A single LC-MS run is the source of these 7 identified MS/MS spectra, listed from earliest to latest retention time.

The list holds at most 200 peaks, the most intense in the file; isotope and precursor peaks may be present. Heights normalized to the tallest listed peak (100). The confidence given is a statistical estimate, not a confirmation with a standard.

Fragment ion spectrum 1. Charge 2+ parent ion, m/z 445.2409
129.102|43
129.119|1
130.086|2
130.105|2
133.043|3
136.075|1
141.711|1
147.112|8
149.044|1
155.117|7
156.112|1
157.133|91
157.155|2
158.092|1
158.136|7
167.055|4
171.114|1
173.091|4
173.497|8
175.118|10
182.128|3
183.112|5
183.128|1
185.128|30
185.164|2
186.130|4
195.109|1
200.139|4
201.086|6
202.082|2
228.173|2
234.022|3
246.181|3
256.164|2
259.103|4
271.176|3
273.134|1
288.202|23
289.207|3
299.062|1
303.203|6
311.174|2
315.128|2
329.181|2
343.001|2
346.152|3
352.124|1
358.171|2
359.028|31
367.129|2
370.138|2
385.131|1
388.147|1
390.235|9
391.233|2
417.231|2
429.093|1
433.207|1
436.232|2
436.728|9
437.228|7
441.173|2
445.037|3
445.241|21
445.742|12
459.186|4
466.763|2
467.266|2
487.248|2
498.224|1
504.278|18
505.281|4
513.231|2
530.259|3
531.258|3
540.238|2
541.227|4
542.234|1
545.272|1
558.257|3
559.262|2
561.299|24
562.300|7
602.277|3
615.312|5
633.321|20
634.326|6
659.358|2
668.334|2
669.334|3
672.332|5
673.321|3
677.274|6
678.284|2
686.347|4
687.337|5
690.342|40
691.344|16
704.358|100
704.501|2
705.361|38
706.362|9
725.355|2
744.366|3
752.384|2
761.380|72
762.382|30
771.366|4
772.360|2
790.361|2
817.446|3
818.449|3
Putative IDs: {"KAESEGLR": "strong"}
Molecular formula: C36H64N12O14
Calculated mass: 888.4665 Da
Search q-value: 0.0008
Assigned peaks:
- y_7, 761.38
- y_6, 690.34
- y_7 13C, 762.38
- y_5, 561.30
- y_2, 288.20
- p²⁺, 445.24
- y_6 13C, 691.34
- p²⁺ 13C, 445.74
- y_1, 175.12
- p-NH3²⁺, 436.73
- p-NH3²⁺ 13C, 437.23
- y_5 13C, 562.30
- b_2-NH3, 183.11
- y_6-H2O, 672.33
- b_2, 200.14
- b_2-H2O, 182.13
- b_6, 602.28
- y_2 13C, 289.21
- y_2-NH3, 271.18
- b_3, 329.18
- b_3-H2O, 311.17
- p-H2O²⁺, 436.23
- b_5²⁺, 273.13
- y_1-NH3, 158.09
Looks chimeric with: ALAENSGVK (2+, m/z 444.74): y_1 147.11, b_2 185.13, y_2 246.18, b_3 256.16, y_3 303.20, y_4 390.24, y_5 504.28, y_6 633.32, y_7 704.36

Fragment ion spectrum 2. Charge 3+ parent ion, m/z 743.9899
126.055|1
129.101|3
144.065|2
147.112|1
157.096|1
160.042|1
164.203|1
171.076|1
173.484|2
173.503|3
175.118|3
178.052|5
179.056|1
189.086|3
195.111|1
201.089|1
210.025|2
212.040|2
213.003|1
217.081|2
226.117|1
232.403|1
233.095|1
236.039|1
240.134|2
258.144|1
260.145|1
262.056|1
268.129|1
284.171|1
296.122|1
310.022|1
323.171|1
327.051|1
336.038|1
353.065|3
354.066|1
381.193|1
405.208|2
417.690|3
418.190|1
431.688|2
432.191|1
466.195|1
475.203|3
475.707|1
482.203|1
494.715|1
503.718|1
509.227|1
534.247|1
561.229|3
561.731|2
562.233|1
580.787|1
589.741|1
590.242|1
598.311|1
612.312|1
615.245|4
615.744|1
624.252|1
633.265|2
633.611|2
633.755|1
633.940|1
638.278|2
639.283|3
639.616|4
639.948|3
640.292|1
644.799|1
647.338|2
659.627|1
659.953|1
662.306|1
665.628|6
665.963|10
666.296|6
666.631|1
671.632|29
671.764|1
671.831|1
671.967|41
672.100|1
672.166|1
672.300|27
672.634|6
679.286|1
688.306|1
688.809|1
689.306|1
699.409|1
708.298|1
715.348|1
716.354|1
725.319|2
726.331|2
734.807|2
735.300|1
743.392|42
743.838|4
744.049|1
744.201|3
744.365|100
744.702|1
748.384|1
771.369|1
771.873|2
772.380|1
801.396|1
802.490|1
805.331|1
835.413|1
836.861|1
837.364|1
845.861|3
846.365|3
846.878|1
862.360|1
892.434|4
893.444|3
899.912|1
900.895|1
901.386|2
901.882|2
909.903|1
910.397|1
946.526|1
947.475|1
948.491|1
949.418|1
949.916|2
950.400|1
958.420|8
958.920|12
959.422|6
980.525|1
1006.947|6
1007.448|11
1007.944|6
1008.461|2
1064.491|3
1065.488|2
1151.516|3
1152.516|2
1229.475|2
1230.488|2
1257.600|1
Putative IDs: {"DTPPQGEESHSGDGSTLETER as its M+1 isotope": "strong"}
Molecular formula: C88H137N27O41
Calculated mass: 2227.9465 Da
Assigned peaks:
- y_19³⁺ 13C, 671.97
- y_19³⁺, 671.63
- y_19³⁺ 13C2, 672.30
- y_18²⁺ 13C, 958.92
- y_9, 1007.45
- y_18²⁺, 958.42
- y_19³⁺ 13C3, 672.63
- y_18²⁺ 13C2, 959.42
- y_19²⁺, 1006.95
- y_8, 892.43
- y_18³⁺ 13C, 639.62
- a_2, 189.09
- y_10, 1064.49
- y_11, 1151.52
- y_16²⁺, 845.86
- y_16²⁺ 13C, 846.37
- y_1, 175.12
- y_18³⁺, 639.28
- y_18³⁺ 13C2, 639.95
- y_8 13C, 893.44
- b_7, 725.32
- y_18-NH3²⁺, 949.92
- y_17-NH3²⁺ 13C, 901.88
- y_11 13C, 1152.52
- y_17-NH3²⁺, 901.39
- y_10 13C, 1065.49
- y_5, 647.34
- b_2, 217.08
- y_3, 405.21
- int. PPQGEE, 638.28
- y_6, 748.38
- y_18-H2O²⁺, 949.42
- y_13²⁺ 13C, 688.81
- y_13²⁺, 688.31
- int. PPQ, 323.17
- y_4, 534.25
- y_7, 835.41
- y_16-H2O²⁺, 836.86
- y_13²⁺ 13C2, 689.31
- y_17-H2O²⁺, 900.90
- b_3-H2O, 296.12
- y_16-H2O²⁺ 13C, 837.36
- y_17²⁺, 909.90
- y_12²⁺, 644.80

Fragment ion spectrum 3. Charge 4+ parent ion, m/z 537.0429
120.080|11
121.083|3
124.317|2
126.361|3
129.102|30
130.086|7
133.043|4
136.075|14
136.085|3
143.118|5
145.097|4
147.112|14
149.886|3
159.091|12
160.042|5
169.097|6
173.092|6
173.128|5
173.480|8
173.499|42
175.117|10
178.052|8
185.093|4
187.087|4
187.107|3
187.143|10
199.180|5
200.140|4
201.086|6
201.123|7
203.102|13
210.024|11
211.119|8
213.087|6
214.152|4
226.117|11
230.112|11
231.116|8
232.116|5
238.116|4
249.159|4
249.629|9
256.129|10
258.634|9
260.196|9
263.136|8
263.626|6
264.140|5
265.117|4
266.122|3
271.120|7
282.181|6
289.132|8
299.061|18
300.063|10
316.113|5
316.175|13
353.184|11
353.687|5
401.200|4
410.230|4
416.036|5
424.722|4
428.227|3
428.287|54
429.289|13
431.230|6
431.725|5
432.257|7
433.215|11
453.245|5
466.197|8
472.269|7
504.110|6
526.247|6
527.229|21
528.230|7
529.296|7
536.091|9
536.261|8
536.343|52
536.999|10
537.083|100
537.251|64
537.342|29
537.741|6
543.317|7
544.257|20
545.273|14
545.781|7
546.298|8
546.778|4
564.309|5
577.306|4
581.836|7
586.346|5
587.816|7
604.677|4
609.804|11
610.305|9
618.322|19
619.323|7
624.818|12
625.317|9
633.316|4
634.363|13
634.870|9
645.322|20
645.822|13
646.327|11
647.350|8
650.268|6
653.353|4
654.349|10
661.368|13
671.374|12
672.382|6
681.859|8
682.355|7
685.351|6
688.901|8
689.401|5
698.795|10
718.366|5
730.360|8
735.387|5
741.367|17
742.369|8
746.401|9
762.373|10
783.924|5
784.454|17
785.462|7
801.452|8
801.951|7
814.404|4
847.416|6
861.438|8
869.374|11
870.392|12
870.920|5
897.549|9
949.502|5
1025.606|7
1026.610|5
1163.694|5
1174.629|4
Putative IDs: {"C(+57.02)KPSAPQTLHQILQDPALK": "very strong"}
Molecular formula: C94H157N27O28S
Calculated mass: 2144.1412 Da
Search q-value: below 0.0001
Assigned peaks:
- y_4, 428.29
- y_1-H2O, 129.10
- b_5-NH3, 527.23
- b_5, 544.26
- y_7, 784.45
- y_1, 147.11
- y_4 13C, 429.29
- b_11²⁺, 624.82
- y_6, 671.37
- int. PSAP, 353.18
- int. PSA, 256.13
- y_6-NH3, 654.35
- b_11²⁺ 13C, 625.32
- y_2, 260.20
- y_8, 897.55
- y_12²⁺, 688.90
- y_14²⁺, 801.45
- b_2, 289.13
- y_1-NH3, 130.09
- y_10²⁺, 581.84
- y_14²⁺ 13C, 801.95
- y_7 13C, 785.46
- b_5-NH3 13C, 528.23
- y_9, 1025.61
- y_5, 543.32
- b_2-H2O, 271.12
- b_5-H2O, 526.25
- y_6 13C, 672.38
- int. PAL, 282.18
- b_5-H2O²⁺, 263.63
- y_9 13C, 1026.61
- y_12²⁺ 13C, 689.40
- y_6-H2O, 653.35
- a_1, 133.04

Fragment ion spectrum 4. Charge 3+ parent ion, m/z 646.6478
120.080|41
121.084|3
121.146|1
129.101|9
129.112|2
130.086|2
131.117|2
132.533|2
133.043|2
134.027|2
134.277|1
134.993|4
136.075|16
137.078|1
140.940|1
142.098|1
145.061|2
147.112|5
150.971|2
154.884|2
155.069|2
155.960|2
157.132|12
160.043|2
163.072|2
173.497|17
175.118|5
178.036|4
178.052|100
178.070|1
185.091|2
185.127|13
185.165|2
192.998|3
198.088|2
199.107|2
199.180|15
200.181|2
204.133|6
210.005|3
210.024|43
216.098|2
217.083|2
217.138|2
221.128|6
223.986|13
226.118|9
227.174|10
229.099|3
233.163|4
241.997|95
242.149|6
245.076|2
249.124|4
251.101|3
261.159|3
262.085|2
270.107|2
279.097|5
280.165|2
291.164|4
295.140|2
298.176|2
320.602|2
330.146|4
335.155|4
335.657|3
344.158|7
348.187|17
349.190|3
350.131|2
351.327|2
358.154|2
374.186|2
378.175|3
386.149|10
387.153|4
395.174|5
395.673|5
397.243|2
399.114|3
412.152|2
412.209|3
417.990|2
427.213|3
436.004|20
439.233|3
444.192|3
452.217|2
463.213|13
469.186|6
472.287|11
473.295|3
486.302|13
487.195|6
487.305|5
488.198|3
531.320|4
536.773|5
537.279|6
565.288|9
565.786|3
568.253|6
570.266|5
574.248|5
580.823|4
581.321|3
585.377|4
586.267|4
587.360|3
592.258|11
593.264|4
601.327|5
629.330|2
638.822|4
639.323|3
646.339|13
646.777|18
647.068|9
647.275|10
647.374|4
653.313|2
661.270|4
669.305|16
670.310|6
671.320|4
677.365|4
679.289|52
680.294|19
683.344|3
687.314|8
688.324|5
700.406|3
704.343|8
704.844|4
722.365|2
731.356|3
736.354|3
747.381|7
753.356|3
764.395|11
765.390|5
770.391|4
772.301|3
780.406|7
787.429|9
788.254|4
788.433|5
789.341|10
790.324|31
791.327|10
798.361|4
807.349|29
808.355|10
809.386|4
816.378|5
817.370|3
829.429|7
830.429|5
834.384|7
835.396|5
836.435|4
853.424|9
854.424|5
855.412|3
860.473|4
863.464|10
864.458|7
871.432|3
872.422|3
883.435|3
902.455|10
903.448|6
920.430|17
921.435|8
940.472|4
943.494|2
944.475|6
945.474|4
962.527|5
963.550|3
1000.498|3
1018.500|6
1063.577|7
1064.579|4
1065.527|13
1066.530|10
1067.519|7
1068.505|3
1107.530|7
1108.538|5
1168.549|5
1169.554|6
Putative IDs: {"LAPQC(+57.02)TVTFLQSEDGSGK": "very strong"}
Molecular formula: C82H132N22O30S
Calculated mass: 1936.9200 Da
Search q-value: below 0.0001
Assigned peaks:
- y_7, 679.29
- immonium F, 120.08
- y_8-NH3, 790.32
- y_8, 807.35
- y_7 13C, 680.29
- y_9, 920.43
- y_4, 348.19
- b_2, 185.13
- y_5, 463.21
- a_2, 157.13
- y_6, 592.26
- int. PQC(+57.02), 386.15
- y_8-H2O, 789.34
- y_8-NH3 13C, 791.33
- y_8 13C, 808.36
- b_8-H2O, 853.42
- y_1-H2O, 129.10
- int. PQC(+57.02)TVT, 687.31
- y_9 13C, 921.44
- y_10, 1067.52
- b_9, 1018.50
- y_11 13C, 1169.55
- y_2, 204.13
- int. PQC(+57.02)T, 487.20
- int. PQC(+57.02)TVT 13C, 688.32
- b_8-H2O 13C, 854.42
- y_8-H2O²⁺ 13C, 395.67
- y_8-H2O²⁺, 395.17
- y_1, 147.11
- b_5, 570.27
- y_11, 1168.55
- y_6-H2O, 574.25
- y_3, 291.16
- y_7-H2O, 661.27
- int. PQC(+57.02) 13C, 387.15
- b_7, 770.39
- int. PQC(+57.02)TV, 586.27
- y_6 13C, 593.26
- b_8, 871.43
- immonium F 13C, 121.08
- b_9-H2O, 1000.50
- b_7-NH3, 753.36
- y_4 13C, 349.19
- int. PQC(+57.02)T 13C, 488.20
- b_6-H2O, 653.31
- y_1-NH3, 130.09
- immonium C(cam), 133.04

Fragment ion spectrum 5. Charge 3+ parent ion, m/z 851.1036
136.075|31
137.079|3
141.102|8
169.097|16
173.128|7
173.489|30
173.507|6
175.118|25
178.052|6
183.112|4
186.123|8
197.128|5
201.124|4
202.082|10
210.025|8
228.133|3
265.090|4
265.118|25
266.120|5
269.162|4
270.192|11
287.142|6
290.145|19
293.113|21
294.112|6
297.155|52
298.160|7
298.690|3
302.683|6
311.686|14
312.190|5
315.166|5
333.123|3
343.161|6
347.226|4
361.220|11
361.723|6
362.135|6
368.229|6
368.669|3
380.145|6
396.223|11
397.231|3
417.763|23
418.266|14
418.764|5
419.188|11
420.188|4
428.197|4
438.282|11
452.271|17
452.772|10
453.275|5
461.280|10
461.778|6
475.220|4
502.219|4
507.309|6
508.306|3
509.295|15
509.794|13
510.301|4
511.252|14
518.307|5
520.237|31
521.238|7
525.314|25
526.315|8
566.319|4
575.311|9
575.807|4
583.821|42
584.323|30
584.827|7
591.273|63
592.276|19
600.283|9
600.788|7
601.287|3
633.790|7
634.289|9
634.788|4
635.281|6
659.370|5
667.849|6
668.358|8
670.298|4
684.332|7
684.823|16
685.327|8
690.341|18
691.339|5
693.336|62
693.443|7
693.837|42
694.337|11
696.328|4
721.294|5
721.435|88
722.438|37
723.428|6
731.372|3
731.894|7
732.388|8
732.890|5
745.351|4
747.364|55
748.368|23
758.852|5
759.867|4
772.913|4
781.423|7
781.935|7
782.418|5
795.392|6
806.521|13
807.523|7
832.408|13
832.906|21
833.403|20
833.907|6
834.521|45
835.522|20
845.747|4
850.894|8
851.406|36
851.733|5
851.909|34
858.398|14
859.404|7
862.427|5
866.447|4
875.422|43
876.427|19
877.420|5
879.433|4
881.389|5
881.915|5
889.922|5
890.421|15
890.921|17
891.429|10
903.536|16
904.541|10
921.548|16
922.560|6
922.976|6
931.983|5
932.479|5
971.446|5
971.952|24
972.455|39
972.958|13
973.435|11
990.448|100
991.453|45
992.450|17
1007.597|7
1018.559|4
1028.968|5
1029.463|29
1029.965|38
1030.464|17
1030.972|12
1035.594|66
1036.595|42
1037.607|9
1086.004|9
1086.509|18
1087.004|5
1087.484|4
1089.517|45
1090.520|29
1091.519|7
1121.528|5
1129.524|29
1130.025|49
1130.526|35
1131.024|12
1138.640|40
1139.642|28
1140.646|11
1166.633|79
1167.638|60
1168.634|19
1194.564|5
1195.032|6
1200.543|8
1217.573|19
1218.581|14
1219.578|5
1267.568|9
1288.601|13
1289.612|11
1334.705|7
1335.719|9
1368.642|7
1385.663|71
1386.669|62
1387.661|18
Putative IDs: {"RLPASPVISNMPAQVDQGVATEDR": "very strong"}
Molecular formula: C107H179N33O37S
Calculated mass: 2550.2860 Da
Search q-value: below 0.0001
Assigned peaks:
- y_9, 990.45
- b_7, 721.44
- b_11, 1166.63
- y_13, 1385.66
- b_10, 1035.59
- y_5, 591.27
- y_13²⁺, 693.34
- y_13 13C, 1386.67
- b_11 13C, 1167.64
- y_7, 747.36
- int. PAQ, 297.16
- y_9 13C, 991.45
- y_10, 1089.52
- b_8, 834.52
- y_8, 875.42
- y_13²⁺ 13C, 693.84
- b_11²⁺, 583.82
- b_10 13C, 1036.60
- a_11, 1138.64
- b_7 13C, 722.44
- y_4, 520.24
- b_11²⁺ 13C, 584.32
- y_10 13C, 1090.52
- a_11 13C, 1139.64
- b_5, 525.31
- y_1, 175.12
- b_8²⁺, 417.76
- y_7 13C, 748.37
- b_8 13C, 835.52
- y_5 13C, 592.28
- y_8 13C, 876.43
- b_11 13C2, 1168.63
- y_2, 290.15
- y_11, 1217.57
- y_13 13C2, 1387.66
- y_6, 690.34
- b_9-H2O²⁺, 452.27
- y_9 13C2, 992.45
- int. PA, 169.10
- b_9-H2O, 903.54
- b_9, 921.55
- y_13-NH3²⁺, 684.82
- b_10-H2O²⁺, 509.30
- y_11 13C, 1218.58
- y_8-NH3, 858.40
- int. PAQVD, 511.25
- b_8²⁺ 13C, 418.27
- b_6²⁺, 311.69
- a_8, 806.52
- b_10-H2O²⁺ 13C, 509.79
- y_12, 1288.60
- int. PAQV, 396.22
- b_4, 438.28
- b_7²⁺, 361.22
- y_3, 419.19
- y_12 13C, 1289.61
- y_13²⁺ 13C2, 694.34
- a_11 13C2, 1140.65
- b_2, 270.19
- int. SN, 202.08
- b_9-H2O²⁺ 13C, 452.77
- b_9²⁺, 461.28
- b_9-H2O 13C, 904.54
- b_11-NH3²⁺, 575.31
- b_10 13C2, 1037.61
- y_11-H2O²⁺, 600.28
- y_11-NH3, 1200.54
- int. PA-CO, 141.10
- b_5 13C, 526.32
- y_13-NH3²⁺ 13C, 685.33
- b_14²⁺, 731.89
- y_13-NH3, 1368.64
- a_8 13C, 807.52
- b_11²⁺ 13C2, 584.83
- int. IS-CO, 173.13
- y_11-H2O²⁺ 13C, 600.79
- y_13-H2O²⁺, 684.33
- y_8-NH3 13C, 859.40
- y_4 13C, 521.24
- y_10 13C2, 1091.52
- b_15²⁺, 781.42
- a_10, 1007.60
- int. PAQ 13C, 298.16
- a_7, 693.44
- int. QVD, 343.16
- b_7²⁺ 13C, 361.72
- b_18-NH3²⁺, 922.98
- b_6-H2O²⁺, 302.68
- b_9²⁺ 13C, 461.78
- b_6²⁺ 13C, 312.19
- b_8²⁺ 13C2, 418.76
- int. ISN, 315.17
- y_6 13C, 691.34
- y_14²⁺, 758.85
- int. PV, 197.13
- y_11 13C2, 1219.58
- b_9-H2O²⁺ 13C2, 453.28
- b_10-NH3, 1018.56
- int. IS, 201.12
- int. IS-H2O, 183.11
- int. MPAQ, 428.20
- y_3 13C, 420.19
- b_15-NH3²⁺, 772.91
- b_11-NH3²⁺ 13C, 575.81
- int. QV, 228.13
- int. SNM, 333.12
- y_11-H2O²⁺ 13C2, 601.29

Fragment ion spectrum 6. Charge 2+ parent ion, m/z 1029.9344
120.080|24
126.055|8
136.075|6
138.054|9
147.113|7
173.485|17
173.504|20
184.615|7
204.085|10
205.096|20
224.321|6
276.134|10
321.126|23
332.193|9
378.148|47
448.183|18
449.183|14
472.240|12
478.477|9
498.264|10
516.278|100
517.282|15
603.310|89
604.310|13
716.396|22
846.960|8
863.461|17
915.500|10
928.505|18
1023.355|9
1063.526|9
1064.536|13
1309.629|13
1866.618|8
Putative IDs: {"(+42.01)-MFGAGDEDDTDFLSPSGGAK": "strong"}
Molecular formula: C87H127N21O35S
Calculated mass: 2057.8524 Da
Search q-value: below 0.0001
Assigned peaks:
- y_6, 516.28
- y_7, 603.31
- b_3, 378.15
- immonium F, 120.08
- b_2, 321.13
- y_8, 716.40
- int. FG, 205.10
- y_9, 863.46
- y_6 13C, 517.28
- y_7 13C, 604.31
- y_6-H2O, 498.26
- int. FGA, 276.13
- y_4, 332.19
- y_1, 147.11

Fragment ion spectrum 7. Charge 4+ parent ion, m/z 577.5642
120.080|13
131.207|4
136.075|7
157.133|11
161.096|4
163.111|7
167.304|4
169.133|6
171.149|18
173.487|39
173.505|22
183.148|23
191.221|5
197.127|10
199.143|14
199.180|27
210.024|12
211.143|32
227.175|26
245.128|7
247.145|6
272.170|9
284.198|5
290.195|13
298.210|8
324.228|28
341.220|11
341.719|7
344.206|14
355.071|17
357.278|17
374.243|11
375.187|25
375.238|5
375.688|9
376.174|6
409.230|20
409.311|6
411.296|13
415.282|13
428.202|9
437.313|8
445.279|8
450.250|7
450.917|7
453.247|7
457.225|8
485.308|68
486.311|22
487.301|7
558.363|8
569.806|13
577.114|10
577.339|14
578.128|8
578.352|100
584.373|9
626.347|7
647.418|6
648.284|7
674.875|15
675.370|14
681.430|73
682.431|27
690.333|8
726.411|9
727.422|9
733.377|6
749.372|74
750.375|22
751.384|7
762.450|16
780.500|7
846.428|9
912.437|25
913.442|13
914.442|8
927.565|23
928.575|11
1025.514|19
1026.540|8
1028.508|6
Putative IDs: {"VVAPFMSNIPLLLYPQDHPR": "very strong"}
Molecular formula: C108H167N27O27S
Calculated mass: 2306.2245 Da
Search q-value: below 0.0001
Assigned peaks:
- y_6, 749.37
- int. IPL, 324.23
- y_6²⁺, 375.19
- y_7, 912.44
- y_6 13C, 750.38
- y_3, 409.23
- y_8, 1025.51
- a_2, 171.15
- y_11²⁺, 674.88
- b_2, 199.14
- y_11²⁺ 13C, 675.37
- y_7 13C, 913.44
- y_9²⁺, 569.81
- immonium F, 120.08
- y_2, 272.17
- y_6²⁺ 13C, 375.69
- b_8, 846.43
- y_7 13C2, 914.44
- int. IPLL, 437.31
- int. PFMSNI, 690.33
- y_10²⁺, 626.35
- y_11³⁺, 450.25
- y_6 13C2, 751.38
- immonium Y, 136.08

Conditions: Biological source: Mus musculus. Cleavage enzyme: trypsin. Measured on Orbitrap Fusion Lumos (HCD).